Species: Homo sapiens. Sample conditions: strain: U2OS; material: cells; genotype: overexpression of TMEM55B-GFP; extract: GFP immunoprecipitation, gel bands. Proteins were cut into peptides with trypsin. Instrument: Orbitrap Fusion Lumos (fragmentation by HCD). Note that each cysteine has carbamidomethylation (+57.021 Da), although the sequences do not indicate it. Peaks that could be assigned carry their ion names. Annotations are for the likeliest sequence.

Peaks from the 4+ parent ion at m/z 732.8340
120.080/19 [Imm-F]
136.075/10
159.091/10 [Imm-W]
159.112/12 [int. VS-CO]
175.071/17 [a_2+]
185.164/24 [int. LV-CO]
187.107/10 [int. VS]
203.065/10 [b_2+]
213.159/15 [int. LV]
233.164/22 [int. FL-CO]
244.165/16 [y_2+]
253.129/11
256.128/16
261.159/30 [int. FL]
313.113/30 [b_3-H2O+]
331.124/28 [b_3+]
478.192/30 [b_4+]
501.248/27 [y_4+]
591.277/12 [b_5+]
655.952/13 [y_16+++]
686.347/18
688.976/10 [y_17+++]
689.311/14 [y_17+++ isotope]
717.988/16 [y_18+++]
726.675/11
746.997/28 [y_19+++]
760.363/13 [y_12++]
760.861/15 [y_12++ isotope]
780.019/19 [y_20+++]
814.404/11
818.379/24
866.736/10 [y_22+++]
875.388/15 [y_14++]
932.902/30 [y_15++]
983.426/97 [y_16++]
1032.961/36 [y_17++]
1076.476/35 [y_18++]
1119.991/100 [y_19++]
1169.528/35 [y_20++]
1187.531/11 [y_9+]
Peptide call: DSQFLVSSVTDDDFGKKDCPWPCPK (99%)
Mods: only the fixed ones; Elemental formula: C128H190N32O43S2; Explained intensity: 89%; From protein: NF-X1-type zinc finger protein NFXL1 (NFXL1, Q6ZNB6); Observed mass: 2927.307 Da; Stretches of unproven order: D1-S2, F14-K16, K17-W21, P22-C23, P24-K25